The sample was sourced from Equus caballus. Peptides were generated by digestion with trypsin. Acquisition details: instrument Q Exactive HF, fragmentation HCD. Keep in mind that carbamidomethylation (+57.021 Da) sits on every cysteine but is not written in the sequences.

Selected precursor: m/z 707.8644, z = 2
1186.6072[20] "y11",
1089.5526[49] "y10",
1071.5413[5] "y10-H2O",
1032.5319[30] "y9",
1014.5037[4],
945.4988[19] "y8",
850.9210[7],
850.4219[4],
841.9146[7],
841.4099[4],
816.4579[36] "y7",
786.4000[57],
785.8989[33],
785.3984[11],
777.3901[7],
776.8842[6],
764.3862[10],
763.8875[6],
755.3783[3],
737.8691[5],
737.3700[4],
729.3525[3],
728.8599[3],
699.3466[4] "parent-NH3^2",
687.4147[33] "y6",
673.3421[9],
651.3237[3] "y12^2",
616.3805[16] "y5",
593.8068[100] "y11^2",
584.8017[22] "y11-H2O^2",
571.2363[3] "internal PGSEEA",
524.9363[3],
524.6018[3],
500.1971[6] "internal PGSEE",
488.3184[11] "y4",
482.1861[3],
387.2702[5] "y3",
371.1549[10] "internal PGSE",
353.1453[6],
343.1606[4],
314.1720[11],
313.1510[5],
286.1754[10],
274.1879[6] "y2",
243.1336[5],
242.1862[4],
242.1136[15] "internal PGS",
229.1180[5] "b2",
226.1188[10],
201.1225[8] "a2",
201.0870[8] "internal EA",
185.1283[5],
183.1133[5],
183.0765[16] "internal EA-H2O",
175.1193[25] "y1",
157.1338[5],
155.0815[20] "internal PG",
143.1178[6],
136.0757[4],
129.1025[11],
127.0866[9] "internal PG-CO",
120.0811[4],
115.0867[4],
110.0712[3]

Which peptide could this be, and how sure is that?
LDPGSEEAQTLVR
Assignment confidence: 99%

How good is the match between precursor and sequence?
The deviation from the calculated m/z of 707.8623 is +3.0 ppm.

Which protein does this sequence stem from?
Elongation factor 1-gamma (EEF1G, A2Q127), residues 402 to 414 (shared; other genes: 1).

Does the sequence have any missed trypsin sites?
None were missed.

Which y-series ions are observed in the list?
y1, y2, y3, y4, y5, y6, y7, y8, y9, y10, y11 and y12.